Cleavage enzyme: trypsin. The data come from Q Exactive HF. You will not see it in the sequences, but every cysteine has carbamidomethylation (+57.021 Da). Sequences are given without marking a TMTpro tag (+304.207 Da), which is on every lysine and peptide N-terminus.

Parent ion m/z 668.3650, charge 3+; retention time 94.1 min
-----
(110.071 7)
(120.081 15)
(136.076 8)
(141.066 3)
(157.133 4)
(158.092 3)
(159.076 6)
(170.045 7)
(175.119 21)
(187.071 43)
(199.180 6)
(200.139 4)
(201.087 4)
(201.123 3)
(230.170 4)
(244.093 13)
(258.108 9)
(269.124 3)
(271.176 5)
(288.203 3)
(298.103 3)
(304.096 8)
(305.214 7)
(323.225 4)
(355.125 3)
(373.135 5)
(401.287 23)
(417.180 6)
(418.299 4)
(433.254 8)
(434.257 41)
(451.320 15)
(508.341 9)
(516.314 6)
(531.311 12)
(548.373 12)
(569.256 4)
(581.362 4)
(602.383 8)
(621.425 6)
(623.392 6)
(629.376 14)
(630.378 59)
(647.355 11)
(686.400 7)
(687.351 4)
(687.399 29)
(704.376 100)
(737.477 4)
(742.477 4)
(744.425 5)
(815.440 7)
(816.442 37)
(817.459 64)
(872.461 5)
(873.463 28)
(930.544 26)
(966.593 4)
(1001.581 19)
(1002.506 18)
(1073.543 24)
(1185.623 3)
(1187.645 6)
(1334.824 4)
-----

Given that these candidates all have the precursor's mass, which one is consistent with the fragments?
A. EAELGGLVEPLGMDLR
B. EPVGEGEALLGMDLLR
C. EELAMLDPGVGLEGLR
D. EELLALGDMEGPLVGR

Answer B: EPVGEGEALLGMDLLR. Totals of matched b and y ions: 4 for A, 18 for B, 3 for C and 3 for D.

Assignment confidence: near certain
Identified fragments: y1-NH3 158.092, int. GE-CO 159.076, y1 175.119, int. GE 187.071, int. EA 201.087, int. GEG 244.093, int. GEA 258.108, y2-NH3 271.176, y2 288.203, int. GMD 304.096, cleaved tag 305.214, int. GEGE 373.135, y3 401.287, int. LGMD 417.180, b1 434.257, y4 516.314, b2 531.311, int. PVGEGE 569.256, a3 602.383, b3 630.378, y5 647.355, b4 687.399, y6 704.376, b5 816.442, y7 817.459, b6 873.463, y8 930.544, y9 1001.581, b7 1002.506, b8 1073.543, y11 1187.645